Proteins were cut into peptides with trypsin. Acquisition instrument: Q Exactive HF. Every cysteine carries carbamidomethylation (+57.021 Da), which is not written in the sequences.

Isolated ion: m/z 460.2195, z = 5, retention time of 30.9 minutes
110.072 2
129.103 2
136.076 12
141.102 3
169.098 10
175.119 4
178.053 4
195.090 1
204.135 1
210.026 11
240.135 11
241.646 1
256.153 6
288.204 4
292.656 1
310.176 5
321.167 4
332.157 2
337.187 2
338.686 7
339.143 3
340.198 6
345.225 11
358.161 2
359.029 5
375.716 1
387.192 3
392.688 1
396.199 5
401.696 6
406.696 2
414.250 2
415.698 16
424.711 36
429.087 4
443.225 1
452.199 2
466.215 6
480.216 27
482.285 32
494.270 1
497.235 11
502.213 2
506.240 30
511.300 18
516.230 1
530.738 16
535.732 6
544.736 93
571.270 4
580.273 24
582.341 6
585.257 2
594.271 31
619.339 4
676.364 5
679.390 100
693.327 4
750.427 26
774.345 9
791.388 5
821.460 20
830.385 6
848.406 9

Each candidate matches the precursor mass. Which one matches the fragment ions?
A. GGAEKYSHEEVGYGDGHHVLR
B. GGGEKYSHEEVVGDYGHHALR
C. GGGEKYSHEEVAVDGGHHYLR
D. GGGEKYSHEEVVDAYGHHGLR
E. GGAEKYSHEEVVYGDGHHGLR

Candidate E: GGAEKYSHEEVVYGDGHHGLR. b and y ions that find a matching peak: 9 for A, 2 for B, 2 for C, 9 for D and 21 for E.

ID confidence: secure
Identified fragments: 110.07 H immonium | 136.08 Y immonium | 175.12 y1 | 195.09 int. GH | 241.65 y4^2 | 288.20 y2 | 310.18 y5^2 | 338.69 y6^2 | 345.23 y3 | 358.16 int. EEV | 387.19 y7-H2O^2 | 396.20 y7^2 | 415.70 b8^2 | 424.71 y8^2 | 443.23 b5 | 480.22 b9^2 | 482.29 y4 | 497.24 y9-H2O^2 | 506.24 y9^2 | 535.73 b10-H2O^2 | 544.74 b10^2 | 594.27 b11^2 | 619.34 y5 | 676.36 y6 | 693.33 b7 | 791.39 y7 | 830.39 b8 | 848.41 y8